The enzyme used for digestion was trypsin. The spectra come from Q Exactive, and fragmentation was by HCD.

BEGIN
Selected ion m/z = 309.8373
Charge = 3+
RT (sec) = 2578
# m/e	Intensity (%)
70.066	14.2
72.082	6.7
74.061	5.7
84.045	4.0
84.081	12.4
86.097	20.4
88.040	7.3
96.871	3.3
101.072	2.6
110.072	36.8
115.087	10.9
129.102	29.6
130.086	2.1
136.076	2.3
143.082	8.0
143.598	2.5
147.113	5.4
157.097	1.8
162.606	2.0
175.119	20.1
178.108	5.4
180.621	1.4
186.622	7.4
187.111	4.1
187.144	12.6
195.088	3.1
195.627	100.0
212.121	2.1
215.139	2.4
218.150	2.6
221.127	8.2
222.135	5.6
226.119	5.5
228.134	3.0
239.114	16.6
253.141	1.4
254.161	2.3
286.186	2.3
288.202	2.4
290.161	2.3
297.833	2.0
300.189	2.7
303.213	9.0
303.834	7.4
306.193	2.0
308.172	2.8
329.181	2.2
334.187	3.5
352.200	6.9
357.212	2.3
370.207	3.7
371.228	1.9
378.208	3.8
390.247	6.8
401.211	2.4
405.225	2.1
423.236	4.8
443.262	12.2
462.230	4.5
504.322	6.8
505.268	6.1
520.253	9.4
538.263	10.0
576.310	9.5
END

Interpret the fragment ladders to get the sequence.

A precursor at m/z 309.8373 with charge 3+ means a neutral mass of 926.490 Da.

The y series is read from the C-terminus and starts from water plus a proton (19.018):
y1 175.119: +156.101 = R
y2 303.213: +128.094 = K
y3 390.247: +87.034 = S
y4 505.268: +115.021 = D
y5 576.310: +71.042 = A
The gap from the last y ion to the whole peptide (MH+) is 351.19, which corresponds to an open gap

b-ion series, N-terminus onward, starting at 1.007 (a proton):
b2 239.114: +238.107 = a mass that would fit H + T
b3 352.200: +113.086 = L/I
b4 423.236: +71.036 = A
b5 538.263: +115.027 = D
(MH+ - H2O) less the final b ion: 371.22 = an open gap

Combined: [gap 238.107]LADSKR. These steps give only the mass of each gap. L is written for L/I.

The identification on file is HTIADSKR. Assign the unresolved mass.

HT weighs 238.107, for the gap of 238.107.
Calculated mass 926.493 Da; observed 926.490 Da.

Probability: 90%
What each peak is: 175.119 (y1+); 303.213 (y2+); 390.247 (y3+); 195.627 (y3++); 505.268 (y4+); 253.141 (y4++); 576.310 (y5+); 239.114 (b2+); 352.200 (b3+); 423.236 (b4+); 212.121 (b4++); 538.263 (b5+); 286.186 (y2-NH3+); 143.598 (y2-NH3++); 186.622 (y3-H2O++); 187.111 (y3-NH3++); 334.187 (b3-H2O+); 405.225 (b4-H2O+); 520.253 (b5-H2O+); 303.834 (precursor-H2O+++); 187.144 (internal TI-CO); 215.139 (internal TI); 74.061 (imm T); 84.081 (imm K-NH3); 86.097 (imm L/I); 88.040 (imm D); 110.072 (imm H)